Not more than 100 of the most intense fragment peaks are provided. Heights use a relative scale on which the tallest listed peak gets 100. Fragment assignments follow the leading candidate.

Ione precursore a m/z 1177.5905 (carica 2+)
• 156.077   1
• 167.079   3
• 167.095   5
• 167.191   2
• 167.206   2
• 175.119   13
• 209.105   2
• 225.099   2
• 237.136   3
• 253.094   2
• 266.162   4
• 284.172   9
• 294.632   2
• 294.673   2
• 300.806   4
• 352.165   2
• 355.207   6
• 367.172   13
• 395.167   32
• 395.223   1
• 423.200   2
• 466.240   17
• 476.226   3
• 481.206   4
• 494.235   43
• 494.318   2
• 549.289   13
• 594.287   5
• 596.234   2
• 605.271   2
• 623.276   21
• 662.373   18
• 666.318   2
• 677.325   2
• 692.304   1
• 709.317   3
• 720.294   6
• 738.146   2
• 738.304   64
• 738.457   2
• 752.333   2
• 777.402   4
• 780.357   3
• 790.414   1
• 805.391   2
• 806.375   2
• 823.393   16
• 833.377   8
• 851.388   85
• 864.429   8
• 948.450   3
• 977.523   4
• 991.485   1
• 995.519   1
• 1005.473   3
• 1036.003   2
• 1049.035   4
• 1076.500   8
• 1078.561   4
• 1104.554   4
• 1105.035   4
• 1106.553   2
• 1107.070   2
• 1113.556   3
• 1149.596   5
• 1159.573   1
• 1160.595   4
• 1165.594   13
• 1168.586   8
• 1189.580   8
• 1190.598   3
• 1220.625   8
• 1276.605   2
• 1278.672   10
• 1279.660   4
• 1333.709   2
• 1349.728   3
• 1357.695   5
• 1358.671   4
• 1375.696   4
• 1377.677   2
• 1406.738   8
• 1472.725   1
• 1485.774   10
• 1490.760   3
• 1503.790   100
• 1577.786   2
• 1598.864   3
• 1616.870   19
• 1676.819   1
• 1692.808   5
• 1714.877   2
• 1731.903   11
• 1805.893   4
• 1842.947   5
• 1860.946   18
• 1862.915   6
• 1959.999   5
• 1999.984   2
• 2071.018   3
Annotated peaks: 284.172 (y2+); 355.207 (y3+); 549.289 (y4+); 662.373 (y5+); 777.402 (y6+); 864.429 (y7+); 977.523 (y8+); 1078.561 (y9+); 1165.594 (y10+); 1278.672 (y11+); 1349.728 (y12+); 1406.738 (y13+); 1503.790 (y14+); 1616.870 (y15+); 1731.903 (y16+); 1860.946 (y17+); 1959.999 (y18+); 1049.035 (y19++); 1106.553 (y20++); 395.167 (b4+); 494.235 (b5+); 623.276 (b6+); 738.304 (b7+); 851.388 (b8+); 948.450 (b9+); 1005.473 (b10+); 1076.500 (b11+); 1189.580 (b12+); 1276.605 (b13+); 1377.677 (b14+); 1490.760 (b15+); 1577.786 (b16+); 1692.808 (b17+); 1805.893 (b18+); 1999.984 (b19+); 2071.018 (b20+); 1036.003 (b20++); 1104.554 (b21++); 266.162 (y2-H2O+); 1485.774 (y14-H2O+); 1598.864 (y15-H2O+); 1714.877 (y16-NH3+); 1842.947 (y17-H2O+); 476.226 (b5-H2O+); 605.271 (b6-H2O+); 720.294 (b7-H2O+); 833.377 (b8-H2O+); 1472.725 (b15-H2O+); 991.485 (b19-H2O++); 367.172 (a4+); 466.240 (a5+); 823.393 (a8+); 1168.586 (p-H2O++); 209.105 (internal AH); 225.099 (internal DH-CO); 237.136 (internal HV); 253.094 (internal DH); 423.200 (internal DLH(cam)); 481.206 (internal DHVE)
Best hit: AADHVEDLPGALSTLSDLH(cam)AHK, fairly high
Formula: C101H160N30O35
Monoisotopic mass: 2353.1662 Da
Error: +0.1 ppm
Explained intensity: 84%
Backbone bonds with an ion: 20 of 21
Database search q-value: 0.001
Observed mass: 2353.166 Da
Residues the ladder does not order: none

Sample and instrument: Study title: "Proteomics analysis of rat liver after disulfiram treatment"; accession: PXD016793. Species: Rattus norvegicus. The sample: strain: Sprague-Dawley; material: liver; treatment: disulfiram; dose: 100 mg/kg body weight; medium: standard diet; time: 12 weeks. The digestion used trypsin. Fragmentation: HCD; instrument: Q Exactive.